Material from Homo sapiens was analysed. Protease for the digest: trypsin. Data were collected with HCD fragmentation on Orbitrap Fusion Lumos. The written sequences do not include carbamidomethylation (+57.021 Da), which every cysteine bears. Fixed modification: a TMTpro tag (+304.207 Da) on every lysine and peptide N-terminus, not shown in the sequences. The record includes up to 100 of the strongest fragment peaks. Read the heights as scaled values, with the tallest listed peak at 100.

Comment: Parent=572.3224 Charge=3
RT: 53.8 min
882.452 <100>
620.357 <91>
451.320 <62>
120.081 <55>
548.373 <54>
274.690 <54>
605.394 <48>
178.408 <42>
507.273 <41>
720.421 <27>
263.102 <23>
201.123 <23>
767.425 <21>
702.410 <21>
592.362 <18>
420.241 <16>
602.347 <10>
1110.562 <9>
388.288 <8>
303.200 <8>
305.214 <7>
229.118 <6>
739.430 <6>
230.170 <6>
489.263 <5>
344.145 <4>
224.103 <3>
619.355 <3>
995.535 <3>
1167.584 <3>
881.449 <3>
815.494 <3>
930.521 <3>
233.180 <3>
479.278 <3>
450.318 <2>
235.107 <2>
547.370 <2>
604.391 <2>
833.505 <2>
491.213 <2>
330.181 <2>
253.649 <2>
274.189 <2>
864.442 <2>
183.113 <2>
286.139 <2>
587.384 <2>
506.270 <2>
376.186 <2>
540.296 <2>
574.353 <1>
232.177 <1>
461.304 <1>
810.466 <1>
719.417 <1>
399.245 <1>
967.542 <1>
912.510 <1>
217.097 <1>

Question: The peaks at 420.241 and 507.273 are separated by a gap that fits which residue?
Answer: The gap is 87.032, which matches serine (S), residue mass 87.032.

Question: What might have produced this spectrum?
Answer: {"DSLFDLDGPK": "almost certain"}

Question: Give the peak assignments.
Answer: imm. F 120.081 | int SL-H2O 183.113 | int SL 201.123 | int DL 229.118 | int FD-CO 235.107 | int FD 263.102 | y_2²⁺ 274.690 | int LDG 286.139 | y_3²⁺ 303.200 | whole tag 305.214 | int DLD 344.145 | int LFD 376.186 | b_1 420.241 | y_1 451.320 | a_2 479.278 | b_2-H2O 489.263 | int FDLD 491.213 | b_2 507.273 | y_2 548.373 | y_3-H2O 587.384 | a_3 592.362 | b_3-H2O 602.347 | y_3 605.394 | b_3 620.357 | y_4-H2O 702.410 | y_4 720.421 | a_4 739.430 | b_4 767.425 | y_5-H2O 815.494 | y_5 833.505 | b_5-H2O 864.442 | b_5 882.452 | y_6-H2O 930.521 | a_6 967.542 | b_6 995.535 | b_7 1110.562 | b_8 1167.584

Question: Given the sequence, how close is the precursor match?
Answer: By calculation the m/z is 572.3218, which means an error of +1.1 ppm.

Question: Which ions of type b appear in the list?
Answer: b1, b2, b3, b4, b5, b6, b7 and b8.

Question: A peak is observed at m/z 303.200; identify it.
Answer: m/z 303.200 is assigned as y_3²⁺, that is, the last 3 residues (GPK), charge 2+.

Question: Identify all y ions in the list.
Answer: y1, y2, y3, y4 and y5.